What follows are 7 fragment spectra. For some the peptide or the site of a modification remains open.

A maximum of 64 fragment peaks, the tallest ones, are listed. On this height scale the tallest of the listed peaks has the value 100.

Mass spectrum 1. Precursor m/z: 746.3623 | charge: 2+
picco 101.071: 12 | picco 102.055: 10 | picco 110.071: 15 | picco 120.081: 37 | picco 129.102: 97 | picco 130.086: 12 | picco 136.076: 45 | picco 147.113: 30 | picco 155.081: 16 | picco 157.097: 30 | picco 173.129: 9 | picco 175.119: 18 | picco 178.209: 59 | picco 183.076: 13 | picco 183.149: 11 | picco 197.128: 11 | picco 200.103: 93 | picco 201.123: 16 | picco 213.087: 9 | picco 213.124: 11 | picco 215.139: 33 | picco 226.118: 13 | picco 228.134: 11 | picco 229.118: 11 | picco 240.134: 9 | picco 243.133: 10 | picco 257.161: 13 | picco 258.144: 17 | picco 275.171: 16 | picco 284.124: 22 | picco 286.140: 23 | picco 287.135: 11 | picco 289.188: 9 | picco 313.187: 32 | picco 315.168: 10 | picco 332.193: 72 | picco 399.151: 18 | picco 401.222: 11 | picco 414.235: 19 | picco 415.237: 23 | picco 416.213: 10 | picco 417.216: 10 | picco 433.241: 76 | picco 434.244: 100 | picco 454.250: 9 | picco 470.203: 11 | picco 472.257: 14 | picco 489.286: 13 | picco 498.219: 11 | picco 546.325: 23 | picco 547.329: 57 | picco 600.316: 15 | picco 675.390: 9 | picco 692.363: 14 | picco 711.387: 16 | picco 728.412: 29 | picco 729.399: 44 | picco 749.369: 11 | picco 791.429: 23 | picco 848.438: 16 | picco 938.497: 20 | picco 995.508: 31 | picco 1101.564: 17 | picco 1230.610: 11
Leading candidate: no peptide assigned

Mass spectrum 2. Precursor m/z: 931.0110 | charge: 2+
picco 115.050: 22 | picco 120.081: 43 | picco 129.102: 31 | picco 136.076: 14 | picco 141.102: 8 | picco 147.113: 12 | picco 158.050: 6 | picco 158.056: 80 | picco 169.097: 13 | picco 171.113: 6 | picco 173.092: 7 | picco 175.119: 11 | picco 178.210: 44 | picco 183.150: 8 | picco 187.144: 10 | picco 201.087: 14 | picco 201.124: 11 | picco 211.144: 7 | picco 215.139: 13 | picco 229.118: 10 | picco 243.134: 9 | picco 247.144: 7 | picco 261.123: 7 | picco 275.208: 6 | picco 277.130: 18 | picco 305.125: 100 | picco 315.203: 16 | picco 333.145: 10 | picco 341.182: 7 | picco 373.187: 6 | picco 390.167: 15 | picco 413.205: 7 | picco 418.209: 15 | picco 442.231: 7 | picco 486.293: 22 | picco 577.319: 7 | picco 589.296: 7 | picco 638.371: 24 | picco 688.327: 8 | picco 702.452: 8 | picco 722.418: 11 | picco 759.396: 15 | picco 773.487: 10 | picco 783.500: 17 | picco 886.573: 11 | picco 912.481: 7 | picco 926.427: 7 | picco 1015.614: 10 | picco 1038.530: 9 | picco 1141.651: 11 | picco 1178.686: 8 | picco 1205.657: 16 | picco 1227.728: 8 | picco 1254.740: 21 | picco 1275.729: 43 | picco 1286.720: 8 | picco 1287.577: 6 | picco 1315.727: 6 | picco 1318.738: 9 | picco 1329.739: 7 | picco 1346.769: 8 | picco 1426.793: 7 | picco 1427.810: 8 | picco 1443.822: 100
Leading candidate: [+42.0106]-N[+0.9840]FLPAPYELANSILKK
Confidence: 99%
Modified residues: acetylation on the N-terminus and deamidation on N1
Mass error: +2.2 ppm
Explained intensity: 44%
Order not shown by the fragments: N1-L3, N11-L14
Annotation:
picco 115.050: 22 unassigned | picco 120.081: 43 imm(F) | picco 129.102: 31 y1-H2O | picco 136.076: 14 imm(Y) | picco 141.102: 8 internal PA-CO | picco 147.113: 12 y1 | picco 158.050: 6 unassigned | picco 158.056: 80 unassigned | picco 169.097: 13 internal PA | picco 171.113: 6 unassigned | picco 173.092: 7 unassigned | picco 175.119: 11 unassigned | picco 178.210: 44 unassigned | picco 183.150: 8 internal LP-CO | picco 187.144: 10 unassigned | picco 201.087: 14 unassigned | picco 201.124: 11 internal SI | picco 211.144: 7 internal LP | picco 215.139: 13 internal EL-CO | picco 229.118: 10 unassigned | picco 243.134: 9 internal EL | picco 247.144: 7 unassigned | picco 261.123: 7 internal PY | picco 275.208: 6 y2 | picco 277.130: 18 unassigned | picco 305.125: 100 unassigned | picco 315.203: 16 unassigned | picco 333.145: 10 unassigned | picco 341.182: 7 unassigned | picco 373.187: 6 unassigned | picco 390.167: 15 internal PYE | picco 413.205: 7 unassigned | picco 418.209: 15 unassigned | picco 442.231: 7 unassigned | picco 486.293: 22 unassigned | picco 577.319: 7 unassigned | picco 589.296: 7 unassigned | picco 638.371: 24 y11++ | picco 688.327: 8 internal PYELAN | picco 702.452: 8 y6 | picco 722.418: 11 y13++ | picco 759.396: 15 unassigned | picco 773.487: 10 y7 | picco 783.500: 17 unassigned | picco 886.573: 11 y8 | picco 912.481: 7 unassigned | picco 926.427: 7 unassigned | picco 1015.614: 10 y9 | picco 1038.530: 9 unassigned | picco 1141.651: 11 unassigned | picco 1178.686: 8 y10 | picco 1205.657: 16 unassigned | picco 1227.728: 8 unassigned | picco 1254.740: 21 unassigned | picco 1275.729: 43 y11 | picco 1286.720: 8 unassigned | picco 1287.577: 6 unassigned | picco 1315.727: 6 unassigned | picco 1318.738: 9 unassigned | picco 1329.739: 7 y12-NH3 | picco 1346.769: 8 y12 | picco 1426.793: 7 y13-NH3 | picco 1427.810: 8 y13-NH3 iso1 | picco 1443.822: 100 y13

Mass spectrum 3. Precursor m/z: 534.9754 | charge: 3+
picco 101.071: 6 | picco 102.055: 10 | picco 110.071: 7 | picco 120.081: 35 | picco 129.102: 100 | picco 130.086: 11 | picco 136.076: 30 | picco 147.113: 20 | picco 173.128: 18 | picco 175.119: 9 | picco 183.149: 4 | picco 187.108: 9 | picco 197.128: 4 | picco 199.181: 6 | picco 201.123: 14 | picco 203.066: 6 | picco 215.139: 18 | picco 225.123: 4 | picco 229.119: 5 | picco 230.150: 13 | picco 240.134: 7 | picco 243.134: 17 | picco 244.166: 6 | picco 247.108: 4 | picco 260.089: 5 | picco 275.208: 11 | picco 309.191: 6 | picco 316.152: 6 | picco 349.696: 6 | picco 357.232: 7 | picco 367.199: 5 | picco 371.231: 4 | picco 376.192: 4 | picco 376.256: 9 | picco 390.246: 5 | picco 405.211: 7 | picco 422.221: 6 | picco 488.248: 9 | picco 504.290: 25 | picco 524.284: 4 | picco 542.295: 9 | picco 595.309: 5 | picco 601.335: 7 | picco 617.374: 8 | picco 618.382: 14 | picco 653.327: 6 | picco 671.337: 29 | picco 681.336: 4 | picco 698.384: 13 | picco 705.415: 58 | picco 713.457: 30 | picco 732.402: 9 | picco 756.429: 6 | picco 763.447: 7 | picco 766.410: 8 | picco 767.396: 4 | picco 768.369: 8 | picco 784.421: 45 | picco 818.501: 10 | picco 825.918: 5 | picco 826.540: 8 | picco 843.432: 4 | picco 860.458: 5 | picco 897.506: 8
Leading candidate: no confident match

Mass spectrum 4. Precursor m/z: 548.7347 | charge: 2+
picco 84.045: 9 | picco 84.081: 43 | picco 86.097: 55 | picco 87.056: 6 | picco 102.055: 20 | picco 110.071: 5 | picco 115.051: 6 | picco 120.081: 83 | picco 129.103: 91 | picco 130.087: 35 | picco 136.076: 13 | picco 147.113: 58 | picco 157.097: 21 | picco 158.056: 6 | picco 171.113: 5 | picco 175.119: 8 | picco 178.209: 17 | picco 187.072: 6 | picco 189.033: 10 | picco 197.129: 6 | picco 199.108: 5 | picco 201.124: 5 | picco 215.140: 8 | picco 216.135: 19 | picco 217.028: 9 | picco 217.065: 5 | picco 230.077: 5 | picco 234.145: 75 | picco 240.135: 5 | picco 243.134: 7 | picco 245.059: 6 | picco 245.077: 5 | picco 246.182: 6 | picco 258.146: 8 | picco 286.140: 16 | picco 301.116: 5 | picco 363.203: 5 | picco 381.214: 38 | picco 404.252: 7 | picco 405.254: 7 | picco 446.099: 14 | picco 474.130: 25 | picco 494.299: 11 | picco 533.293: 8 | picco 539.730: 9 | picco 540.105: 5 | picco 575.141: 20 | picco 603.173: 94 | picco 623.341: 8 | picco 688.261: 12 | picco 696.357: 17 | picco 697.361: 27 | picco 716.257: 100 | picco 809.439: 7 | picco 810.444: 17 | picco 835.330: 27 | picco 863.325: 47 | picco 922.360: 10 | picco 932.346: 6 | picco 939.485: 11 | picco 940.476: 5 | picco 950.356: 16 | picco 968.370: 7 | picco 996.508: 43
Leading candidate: none found

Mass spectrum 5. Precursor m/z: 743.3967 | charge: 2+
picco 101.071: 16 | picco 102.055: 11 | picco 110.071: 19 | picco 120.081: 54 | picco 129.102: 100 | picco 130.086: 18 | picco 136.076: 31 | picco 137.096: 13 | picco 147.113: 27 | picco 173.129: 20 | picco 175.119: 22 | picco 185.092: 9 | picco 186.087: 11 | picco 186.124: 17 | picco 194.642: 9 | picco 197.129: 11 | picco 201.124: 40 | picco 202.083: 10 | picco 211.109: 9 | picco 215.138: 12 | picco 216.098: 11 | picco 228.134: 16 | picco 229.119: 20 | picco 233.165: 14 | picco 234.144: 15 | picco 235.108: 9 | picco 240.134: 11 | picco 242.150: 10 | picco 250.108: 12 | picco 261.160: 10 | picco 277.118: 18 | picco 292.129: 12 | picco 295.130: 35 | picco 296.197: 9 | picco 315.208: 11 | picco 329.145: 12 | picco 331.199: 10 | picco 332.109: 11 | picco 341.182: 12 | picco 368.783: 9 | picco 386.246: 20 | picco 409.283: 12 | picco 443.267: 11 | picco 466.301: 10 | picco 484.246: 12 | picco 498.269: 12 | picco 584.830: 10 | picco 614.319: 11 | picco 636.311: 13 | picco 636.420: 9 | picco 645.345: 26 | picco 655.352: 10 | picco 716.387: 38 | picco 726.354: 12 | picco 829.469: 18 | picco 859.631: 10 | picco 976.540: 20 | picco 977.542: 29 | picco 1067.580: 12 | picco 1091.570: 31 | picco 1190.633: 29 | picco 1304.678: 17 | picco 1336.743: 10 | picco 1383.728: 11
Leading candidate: no peptide assigned

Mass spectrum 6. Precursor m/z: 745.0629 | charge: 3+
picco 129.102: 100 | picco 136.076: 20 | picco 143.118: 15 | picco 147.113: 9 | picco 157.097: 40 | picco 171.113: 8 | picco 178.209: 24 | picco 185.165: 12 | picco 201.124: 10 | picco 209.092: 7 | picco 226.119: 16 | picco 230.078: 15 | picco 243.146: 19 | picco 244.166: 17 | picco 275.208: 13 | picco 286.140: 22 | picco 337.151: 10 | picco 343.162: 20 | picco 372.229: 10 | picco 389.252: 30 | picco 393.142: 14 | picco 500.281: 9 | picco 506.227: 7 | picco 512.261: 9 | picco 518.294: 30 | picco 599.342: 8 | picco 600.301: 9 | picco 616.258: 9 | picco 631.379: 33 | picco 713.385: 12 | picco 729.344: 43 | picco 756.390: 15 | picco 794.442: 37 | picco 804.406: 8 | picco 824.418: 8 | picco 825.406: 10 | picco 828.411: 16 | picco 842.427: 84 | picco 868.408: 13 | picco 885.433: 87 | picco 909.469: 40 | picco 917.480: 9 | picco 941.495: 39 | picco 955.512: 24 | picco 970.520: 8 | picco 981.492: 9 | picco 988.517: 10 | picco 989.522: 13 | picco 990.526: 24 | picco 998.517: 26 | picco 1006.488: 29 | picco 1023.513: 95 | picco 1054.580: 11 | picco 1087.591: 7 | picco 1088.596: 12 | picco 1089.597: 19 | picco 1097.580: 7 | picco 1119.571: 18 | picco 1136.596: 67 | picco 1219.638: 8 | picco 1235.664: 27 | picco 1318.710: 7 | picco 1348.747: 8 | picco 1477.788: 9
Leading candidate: [+42.0106]-ILDN[+0.9840]KEEIVLNDYLENKK
Confidence: 99%
Modified residues: acetylation on the N-terminus and deamidation on N4
Mass error: +6.4 ppm
Explained intensity: 48%
Order not shown by the fragments: I1-E6
Annotation:
picco 129.102: 100 y1-H2O | picco 136.076: 20 imm(Y) | picco 143.118: 15 unassigned | picco 147.113: 9 y1 | picco 157.097: 40 unassigned | picco 171.113: 8 unassigned | picco 178.209: 24 unassigned | picco 185.165: 12 unassigned | picco 201.124: 10 unassigned | picco 209.092: 7 unassigned | picco 226.119: 16 unassigned | picco 230.078: 15 internal ND | picco 243.146: 19 internal NK | picco 244.166: 17 unassigned | picco 275.208: 13 y2 | picco 286.140: 22 unassigned | picco 337.151: 10 unassigned | picco 343.162: 20 internal LND | picco 372.229: 10 y3-NH3 | picco 389.252: 30 y3 | picco 393.142: 14 internal NDY | picco 500.281: 9 y4-H2O | picco 506.227: 7 internal LNDY | picco 512.261: 9 y8++ | picco 518.294: 30 y4 | picco 599.342: 8 unassigned | picco 600.301: 9 unassigned | picco 616.258: 9 unassigned | picco 631.379: 33 y5 | picco 713.385: 12 unassigned | picco 729.344: 43 unassigned | picco 756.390: 15 unassigned | picco 794.442: 37 y6 | picco 804.406: 8 unassigned | picco 824.418: 8 unassigned | picco 825.406: 10 unassigned | picco 828.411: 16 unassigned | picco 842.427: 84 unassigned | picco 868.408: 13 unassigned | picco 885.433: 87 unassigned | picco 909.469: 40 y7 | picco 917.480: 9 unassigned | picco 941.495: 39 unassigned | picco 955.512: 24 unassigned | picco 970.520: 8 unassigned | picco 981.492: 9 unassigned | picco 988.517: 10 unassigned | picco 989.522: 13 unassigned | picco 990.526: 24 unassigned | picco 998.517: 26 unassigned | picco 1006.488: 29 y8-NH3 | picco 1023.513: 95 y8 | picco 1054.580: 11 unassigned | picco 1087.591: 7 unassigned | picco 1088.596: 12 unassigned | picco 1089.597: 19 unassigned | picco 1097.580: 7 b9 | picco 1119.571: 18 y9-NH3 | picco 1136.596: 67 y9 | picco 1219.638: 8 unassigned | picco 1235.664: 27 y10 | picco 1318.710: 7 unassigned | picco 1348.747: 8 y11 | picco 1477.788: 9 y12

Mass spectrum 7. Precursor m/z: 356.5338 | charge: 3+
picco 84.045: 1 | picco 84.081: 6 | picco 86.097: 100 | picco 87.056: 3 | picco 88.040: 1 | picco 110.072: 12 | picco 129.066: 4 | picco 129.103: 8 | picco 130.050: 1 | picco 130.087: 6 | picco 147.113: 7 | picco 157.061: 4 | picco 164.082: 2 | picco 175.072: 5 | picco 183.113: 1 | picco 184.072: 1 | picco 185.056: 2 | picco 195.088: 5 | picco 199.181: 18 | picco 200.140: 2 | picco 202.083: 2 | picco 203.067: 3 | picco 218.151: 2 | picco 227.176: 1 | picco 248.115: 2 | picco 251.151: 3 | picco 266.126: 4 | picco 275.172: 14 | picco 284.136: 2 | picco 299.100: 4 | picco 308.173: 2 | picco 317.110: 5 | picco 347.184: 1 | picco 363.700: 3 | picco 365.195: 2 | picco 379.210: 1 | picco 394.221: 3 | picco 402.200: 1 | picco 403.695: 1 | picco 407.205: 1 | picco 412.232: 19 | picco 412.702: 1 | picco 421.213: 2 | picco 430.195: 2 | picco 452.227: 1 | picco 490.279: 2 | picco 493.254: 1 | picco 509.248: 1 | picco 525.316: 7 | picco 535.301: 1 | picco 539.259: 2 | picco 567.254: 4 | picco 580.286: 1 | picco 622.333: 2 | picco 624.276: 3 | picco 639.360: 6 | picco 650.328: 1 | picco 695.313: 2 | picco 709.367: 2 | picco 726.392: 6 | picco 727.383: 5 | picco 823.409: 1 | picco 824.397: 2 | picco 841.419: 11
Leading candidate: IIN[+0.9840]SNLHGAK
Confidence: 98%
Modified residues: deamidation on N3
Mass error: +2.3 ppm
Explained intensity: 88%
Order not shown by the fragments: none
Annotation:
picco 84.045: 1 unassigned | picco 84.081: 6 imm(K-NH3) | picco 86.097: 100 imm(L/I) | picco 87.056: 3 imm(N) | picco 88.040: 1 unassigned | picco 110.072: 12 imm(H) | picco 129.066: 4 internal GA | picco 129.103: 8 y1-H2O | picco 130.050: 1 unassigned | picco 130.087: 6 y1-NH3 | picco 147.113: 7 y1 | picco 157.061: 4 unassigned | picco 164.082: 2 unassigned | picco 175.072: 5 internal N[+0.9840]S-CO | picco 183.113: 1 unassigned | picco 184.072: 1 internal SN-H2O | picco 185.056: 2 internal N[+0.9840]S-H2O | picco 195.088: 5 internal HG | picco 199.181: 18 a2 | picco 200.140: 2 y2-H2O | picco 202.083: 2 internal SN | picco 203.067: 3 internal N[+0.9840]S | picco 218.151: 2 y2 | picco 227.176: 1 b2 | picco 248.115: 2 unassigned | picco 251.151: 3 internal LH | picco 266.126: 4 internal HGA | picco 275.172: 14 y3 | picco 284.136: 2 unassigned | picco 299.100: 4 internal N[+0.9840]SN-H2O | picco 308.173: 2 internal LHG | picco 317.110: 5 internal N[+0.9840]SN | picco 347.184: 1 unassigned | picco 363.700: 3 y7++ | picco 365.195: 2 internal NLH | picco 379.210: 1 internal LHGA | picco 394.221: 3 y4-H2O | picco 402.200: 1 unassigned | picco 403.695: 1 unassigned | picco 407.205: 1 unassigned | picco 412.232: 19 y4 | picco 412.702: 1 y8-NH3++ | picco 421.213: 2 y8++ | picco 430.195: 2 internal IN[+0.9840]SN | picco 452.227: 1 internal SNLH | picco 490.279: 2 unassigned | picco 493.254: 1 unassigned | picco 509.248: 1 unassigned | picco 525.316: 7 y5 | picco 535.301: 1 unassigned | picco 539.259: 2 unassigned | picco 567.254: 4 unassigned | picco 580.286: 1 unassigned | picco 622.333: 2 y6-NH3 | picco 624.276: 3 unassigned | picco 639.360: 6 y6 | picco 650.328: 1 unassigned | picco 695.313: 2 unassigned | picco 709.367: 2 y7-NH3 | picco 726.392: 6 y7 | picco 727.383: 5 y7 iso1 | picco 823.409: 1 y8-H2O | picco 824.397: 2 y8-NH3 | picco 841.419: 11 y8

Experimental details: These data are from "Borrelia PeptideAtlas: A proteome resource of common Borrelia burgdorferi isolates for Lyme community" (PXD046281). Sample source (organism): Borreliella burgdorferi.